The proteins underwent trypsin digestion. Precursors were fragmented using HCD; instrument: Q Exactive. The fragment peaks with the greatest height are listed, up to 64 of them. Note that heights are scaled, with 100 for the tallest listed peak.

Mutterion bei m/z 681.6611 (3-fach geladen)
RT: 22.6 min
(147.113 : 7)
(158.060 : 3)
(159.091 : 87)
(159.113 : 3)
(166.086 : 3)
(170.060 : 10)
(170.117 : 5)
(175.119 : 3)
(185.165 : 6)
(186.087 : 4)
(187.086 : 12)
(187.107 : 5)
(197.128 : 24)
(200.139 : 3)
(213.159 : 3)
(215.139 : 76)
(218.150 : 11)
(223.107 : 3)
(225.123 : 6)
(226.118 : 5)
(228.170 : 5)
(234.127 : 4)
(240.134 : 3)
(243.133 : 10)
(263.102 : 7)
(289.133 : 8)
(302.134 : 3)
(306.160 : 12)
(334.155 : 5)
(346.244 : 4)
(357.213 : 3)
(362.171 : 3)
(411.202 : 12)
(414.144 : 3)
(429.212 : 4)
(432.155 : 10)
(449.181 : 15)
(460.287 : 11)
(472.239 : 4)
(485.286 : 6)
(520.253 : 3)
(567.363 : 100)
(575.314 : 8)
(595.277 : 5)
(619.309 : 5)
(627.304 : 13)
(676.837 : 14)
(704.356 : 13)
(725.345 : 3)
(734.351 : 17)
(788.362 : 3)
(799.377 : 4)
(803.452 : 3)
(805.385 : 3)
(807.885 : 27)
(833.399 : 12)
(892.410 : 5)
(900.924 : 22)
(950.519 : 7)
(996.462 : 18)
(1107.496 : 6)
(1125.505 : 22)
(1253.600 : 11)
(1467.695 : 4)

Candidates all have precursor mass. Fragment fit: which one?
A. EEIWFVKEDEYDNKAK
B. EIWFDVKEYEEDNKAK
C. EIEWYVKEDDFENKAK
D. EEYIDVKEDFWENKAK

B: EIWFDVKEYEEDNKAK.

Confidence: confident, 99%
Fragment annotation: 147.11 y1+, 159.09 imm W, 200.14 y2-H2O+, 215.14 a2+, 218.15 y2+, 225.12 b2-H2O+, 228.17 internal VK, 243.13 b2+, 263.10 internal FD, 306.16 internal WF-CO, 334.16 internal WF, 346.24 y3+, 357.21 internal VKE, 362.17 internal FDV, 411.20 b3-H2O+, 429.21 b3+, 449.18 internal WFD, 460.29 y4+, 472.24 internal DVKE, 575.31 y5+, 627.30 y10++, 676.84 y11++, 704.36 y6+, 725.35 y12-H2O++, 734.35 y12++, 799.38 y13-NH3++, 807.89 y13++, 833.40 y7+, 892.41 y14-NH3++, 900.92 y14++, 996.46 y8+, 1107.50 y9-H2O+, 1125.51 y9+, 1253.60 y10+, 1467.70 y12+